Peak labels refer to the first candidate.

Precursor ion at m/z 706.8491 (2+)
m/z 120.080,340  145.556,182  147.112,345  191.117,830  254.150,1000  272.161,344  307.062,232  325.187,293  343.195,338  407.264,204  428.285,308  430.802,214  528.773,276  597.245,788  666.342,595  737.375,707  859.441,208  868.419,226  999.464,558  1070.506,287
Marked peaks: 147.11 is y1+ +K; 407.26 is y3+ +FI; 666.34 is y6+ +GSD; 737.38 is y7+ +A; 868.42 is y8+ +M; 999.46 is y9+ +M; 1070.51 is y10+ +A; 272.16 is b3+ +ASL; 343.20 is b4+ +A; 254.15 is b3-H2O+; 325.19 is b4-H2O+; 120.08 is imm F
Top candidate: ASLAAMMAGSDFIK - 99%
Chemical formula: C61H101N15O19S2
Mass error: -0.2 ppm
Backbone bonds with an ion: 8 of 13
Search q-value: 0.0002
Precursor neutral mass: 1411.684 Da

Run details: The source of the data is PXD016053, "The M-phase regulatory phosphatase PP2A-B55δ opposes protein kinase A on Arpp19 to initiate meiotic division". The material is from Xenopus laevis. Proteins trypsin-digested overnight, desalted on ZipTip C18; nanoLC (50 cm PepMap C18, 98 min gradient) on Q Exactive Plus, full scan 70,000 resolution, HCD Top20 data-dependent MS/MS. Digestion enzyme: trypsin. Mass spectrometer used: Q Exactive Plus.